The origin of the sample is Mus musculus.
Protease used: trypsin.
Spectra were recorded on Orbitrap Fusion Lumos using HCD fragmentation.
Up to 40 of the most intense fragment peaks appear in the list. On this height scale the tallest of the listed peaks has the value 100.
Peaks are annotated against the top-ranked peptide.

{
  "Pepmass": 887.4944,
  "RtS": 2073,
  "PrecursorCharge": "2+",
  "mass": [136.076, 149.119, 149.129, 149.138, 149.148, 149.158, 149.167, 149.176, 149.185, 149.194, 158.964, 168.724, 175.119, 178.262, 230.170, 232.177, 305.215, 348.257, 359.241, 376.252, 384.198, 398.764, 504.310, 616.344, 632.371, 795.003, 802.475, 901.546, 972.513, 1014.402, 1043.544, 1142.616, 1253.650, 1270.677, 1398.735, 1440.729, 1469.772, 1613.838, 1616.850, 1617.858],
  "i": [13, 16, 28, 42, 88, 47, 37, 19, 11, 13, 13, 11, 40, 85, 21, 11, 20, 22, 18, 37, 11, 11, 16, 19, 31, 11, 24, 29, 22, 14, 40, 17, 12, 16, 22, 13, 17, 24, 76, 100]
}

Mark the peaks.
175.119 → y1 +R
359.241 → y3 +IA
616.344 → y5 +QE
972.513 → y8 +VQE
1043.544 → y9 +A
1142.616 → y10 +V
1270.677 → y11 +Q
1398.735 → y12 +Q
376.252 → b1 +[TMTpro]-A
504.310 → b2 +Q
632.371 → b3 +Q
802.475 → b5 +VA
901.546 → b6 +V
1253.650 → y11-NH3
348.257 → a1
305.215 → tag ion

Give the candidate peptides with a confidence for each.
[TMTpro]-AQQVAVQEQEIAR, 0.99

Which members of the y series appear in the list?
y1, y3, y5, y8, y9, y10, y11 and y12.